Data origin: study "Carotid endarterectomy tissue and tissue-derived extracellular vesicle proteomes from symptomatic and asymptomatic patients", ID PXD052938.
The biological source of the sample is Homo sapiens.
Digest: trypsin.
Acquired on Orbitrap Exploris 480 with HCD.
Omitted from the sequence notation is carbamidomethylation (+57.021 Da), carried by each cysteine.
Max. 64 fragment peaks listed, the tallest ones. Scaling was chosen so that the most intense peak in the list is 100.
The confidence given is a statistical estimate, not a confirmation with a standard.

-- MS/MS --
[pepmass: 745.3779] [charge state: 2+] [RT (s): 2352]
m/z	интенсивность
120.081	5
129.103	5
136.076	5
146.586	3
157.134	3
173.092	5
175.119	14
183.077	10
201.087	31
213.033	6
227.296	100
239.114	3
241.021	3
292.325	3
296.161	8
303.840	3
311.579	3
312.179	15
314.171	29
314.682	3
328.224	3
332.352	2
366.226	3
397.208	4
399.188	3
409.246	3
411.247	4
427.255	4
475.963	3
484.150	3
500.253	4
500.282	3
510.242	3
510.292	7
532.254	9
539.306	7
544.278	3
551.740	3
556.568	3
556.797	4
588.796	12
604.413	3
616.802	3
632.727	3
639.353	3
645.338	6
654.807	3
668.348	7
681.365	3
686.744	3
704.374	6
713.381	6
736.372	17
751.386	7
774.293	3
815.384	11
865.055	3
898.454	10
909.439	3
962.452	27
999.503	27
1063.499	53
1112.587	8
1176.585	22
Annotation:
175.119 → y1 +R
312.179 → y2 +H
411.247 → y3 +V
539.306 → y4 +Q
668.348 → y5 +E
815.384 → y6 +M(ox)
962.452 → y7 +F
1063.499 → y8 +T
532.254 → y8²⁺
1176.585 → y9 +L
588.796 → y9²⁺
645.338 → y10²⁺ +L
201.087 → b2 +EA
314.171 → b3 +L
427.255 → b4 +L
751.386 → y6-CH4SO
399.188 → y6-H2O²⁺
898.454 → y7-CH4SO
999.503 → y8-CH4SO
500.253 → y8-CH4SO²⁺
1112.587 → y9-CH4SO
556.797 → y9-CH4SO²⁺
183.077 → b2-H2O
296.161 → b3-H2O
409.246 → b4-H2O
510.292 → b5-H2O
173.092 → a2
713.381 → p-CH4SO²⁺
736.372 → p-H2O²⁺
328.224 → int. LLT
120.081 → imm. F
Peptide call: EALLTFM(ox)EQVHR (confident)
Modified residues: oxidation on M7
Elemental formula: C65H104N18O20S
Explained intensity: 65%
Cleavages seen: 10 of 11
Observed mass: 1488.741 Da
Order taken from the database: E1-A2